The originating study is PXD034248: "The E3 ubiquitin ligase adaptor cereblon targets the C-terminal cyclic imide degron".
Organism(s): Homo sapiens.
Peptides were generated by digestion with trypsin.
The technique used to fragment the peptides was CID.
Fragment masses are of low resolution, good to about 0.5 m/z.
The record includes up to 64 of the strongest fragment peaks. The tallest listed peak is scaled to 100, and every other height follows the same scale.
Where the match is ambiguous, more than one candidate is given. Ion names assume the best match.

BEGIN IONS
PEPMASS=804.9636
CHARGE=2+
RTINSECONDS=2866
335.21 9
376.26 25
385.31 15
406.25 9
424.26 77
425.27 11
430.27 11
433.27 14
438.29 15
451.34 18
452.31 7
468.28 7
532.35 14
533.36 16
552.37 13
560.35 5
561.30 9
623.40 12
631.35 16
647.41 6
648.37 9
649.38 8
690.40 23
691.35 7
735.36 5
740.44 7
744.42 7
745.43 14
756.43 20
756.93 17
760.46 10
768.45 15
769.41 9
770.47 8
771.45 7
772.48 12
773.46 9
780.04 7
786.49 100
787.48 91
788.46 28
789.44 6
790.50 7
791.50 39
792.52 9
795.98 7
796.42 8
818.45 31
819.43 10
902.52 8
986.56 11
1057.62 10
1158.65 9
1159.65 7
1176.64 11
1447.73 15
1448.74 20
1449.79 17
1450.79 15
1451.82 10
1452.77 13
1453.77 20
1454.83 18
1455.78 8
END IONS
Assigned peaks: y5 = 791.50, b4 = 818.45, b3 = 690.40, y1 = 451.34, a2 = 533.36, b1 = 433.27, y2 = 552.37, y3 = 623.40, b6 = 986.56, y8 = 1176.64, b4 isotope = 819.43, b7 = 1057.62, b8 = 1158.65, y5 isotope = 792.52, b2 = 561.30, y6-NH3 = 902.52, y1 isotope = 452.31, parent-H2O^2+ = 795.98, a4 = 790.50, b3 isotope = 691.35
Peptide call: [+304.2071]-QQEQPAATK[+304.2071] [very high]
Share of listed intensity explained: 26%; Bonds covered: 7 of 8; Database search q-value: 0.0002; Protein match: Replication factor C subunit 5 (RFC5, P40937); Location: 8-16; Precursor neutral mass: 1607.913 Da; Residues whose order the peaks leave open: P5-A6